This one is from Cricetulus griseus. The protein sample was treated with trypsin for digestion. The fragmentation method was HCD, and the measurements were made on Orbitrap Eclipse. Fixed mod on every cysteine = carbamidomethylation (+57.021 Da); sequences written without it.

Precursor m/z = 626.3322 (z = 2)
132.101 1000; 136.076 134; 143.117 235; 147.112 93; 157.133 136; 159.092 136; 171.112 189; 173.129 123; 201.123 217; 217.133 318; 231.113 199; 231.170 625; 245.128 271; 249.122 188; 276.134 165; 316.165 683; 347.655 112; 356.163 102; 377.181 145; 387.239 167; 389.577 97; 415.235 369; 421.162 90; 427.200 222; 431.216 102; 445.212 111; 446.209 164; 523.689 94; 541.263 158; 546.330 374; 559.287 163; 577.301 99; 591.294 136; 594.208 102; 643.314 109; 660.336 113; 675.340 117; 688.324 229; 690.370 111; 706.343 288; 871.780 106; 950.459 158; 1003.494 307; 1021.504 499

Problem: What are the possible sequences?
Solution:
- GAFTSLEPFAVL (confidence 0.99)

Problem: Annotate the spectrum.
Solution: 132.101 is y1, 231.170 is y2, 546.330 is y5, 276.134 is b3, 377.181 is b4, 577.301 is b6, 706.343 is b7, 950.459 is b9, 1021.504 is b10, 446.209 is b5-H2O, 559.287 is b6-H2O, 688.324 is b7-H2O, 1003.494 is b10-H2O, 143.117 is int. AV-CO, 171.112 is int. AV, 173.129 is int. SL-CO, 201.123 is int. SL, 217.133 is int. PF-CO, 231.113 is int. FT-H2O, 245.128 is int. PF, 249.122 is int. FT, 316.165 is int. PFA, 415.235 is int. PFAV, 431.216 is int. TSLE